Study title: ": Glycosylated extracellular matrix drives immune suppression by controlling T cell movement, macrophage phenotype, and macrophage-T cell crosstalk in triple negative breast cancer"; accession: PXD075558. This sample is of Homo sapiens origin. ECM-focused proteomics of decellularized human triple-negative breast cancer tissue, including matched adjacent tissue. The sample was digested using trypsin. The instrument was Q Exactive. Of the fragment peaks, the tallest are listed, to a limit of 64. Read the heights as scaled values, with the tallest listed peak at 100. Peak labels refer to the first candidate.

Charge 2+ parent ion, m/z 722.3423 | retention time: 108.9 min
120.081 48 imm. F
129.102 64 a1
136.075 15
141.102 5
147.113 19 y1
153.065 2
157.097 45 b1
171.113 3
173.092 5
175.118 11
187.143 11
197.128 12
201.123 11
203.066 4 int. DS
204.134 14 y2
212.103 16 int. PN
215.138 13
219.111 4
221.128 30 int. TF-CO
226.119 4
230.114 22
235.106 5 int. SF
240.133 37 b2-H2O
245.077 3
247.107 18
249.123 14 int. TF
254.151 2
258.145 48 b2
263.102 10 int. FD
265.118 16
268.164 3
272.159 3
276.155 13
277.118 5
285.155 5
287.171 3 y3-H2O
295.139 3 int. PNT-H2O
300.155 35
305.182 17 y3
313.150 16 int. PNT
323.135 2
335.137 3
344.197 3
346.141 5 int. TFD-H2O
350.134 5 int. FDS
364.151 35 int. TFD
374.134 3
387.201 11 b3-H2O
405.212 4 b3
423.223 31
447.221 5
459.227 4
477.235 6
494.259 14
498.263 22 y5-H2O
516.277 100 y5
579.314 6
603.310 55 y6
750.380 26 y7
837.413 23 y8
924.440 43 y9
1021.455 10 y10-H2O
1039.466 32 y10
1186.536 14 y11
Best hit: [+43.0058]-LTFDSSFSPNTGK (90%)
PTMs: carbamylation on the N-terminus
Elemental formula: C63H94N16O23
Monoisotopic mass: 1442.6678 Da
Matched intensity: 72%
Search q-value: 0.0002
Observed mass: 1442.670 Da